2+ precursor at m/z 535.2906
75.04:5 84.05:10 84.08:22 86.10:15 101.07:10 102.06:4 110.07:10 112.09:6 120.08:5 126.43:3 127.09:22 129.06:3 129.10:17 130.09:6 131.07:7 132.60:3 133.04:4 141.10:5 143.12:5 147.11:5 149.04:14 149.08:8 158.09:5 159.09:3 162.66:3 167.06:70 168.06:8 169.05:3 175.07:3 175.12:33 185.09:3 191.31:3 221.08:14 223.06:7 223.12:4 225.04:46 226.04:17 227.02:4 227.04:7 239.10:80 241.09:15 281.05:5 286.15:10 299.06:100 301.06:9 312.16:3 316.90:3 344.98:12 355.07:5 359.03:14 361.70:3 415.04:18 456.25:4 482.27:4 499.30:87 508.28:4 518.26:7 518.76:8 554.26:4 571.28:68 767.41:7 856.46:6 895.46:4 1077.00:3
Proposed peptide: (cam)-RLEDPVQR
Assignment confidence: leaning
Competing matches: none close
Measured neutral mass: 1068.567 Da
Fragment ions: 175.12 [y1]; 499.30 [y4]; 856.46 [y7]; 456.25 [b3]; 571.28 [b4]; 767.41 [b6]; 895.46 [b7]; 158.09 [y1-NH3]; 286.15 [y2-NH3]; 482.27 [y4-NH3]; 554.26 [b4-NH3]; 312.16 [internal DPV]; 84.05 [immonium E-H2O]; 86.10 [immonium L/I]; 101.07 [immonium Q]; 102.06 [immonium E]; 112.09 [immonium R-NH3]

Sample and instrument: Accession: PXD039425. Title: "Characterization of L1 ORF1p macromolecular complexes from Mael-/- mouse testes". Organism: Mus musculus. Recorded for this sample: strain: C57BL/6; material: testis extract; genotype: Mael knockout; time: 3 months of age; treatment: anti-ORF1p immunoprecipitation; extract: 300 mM KCl wash; rnase treatment: none. The protein sample was treated with trypsin for digestion. Mass spectrometer: Q Exactive. Fragmentation method: HCD.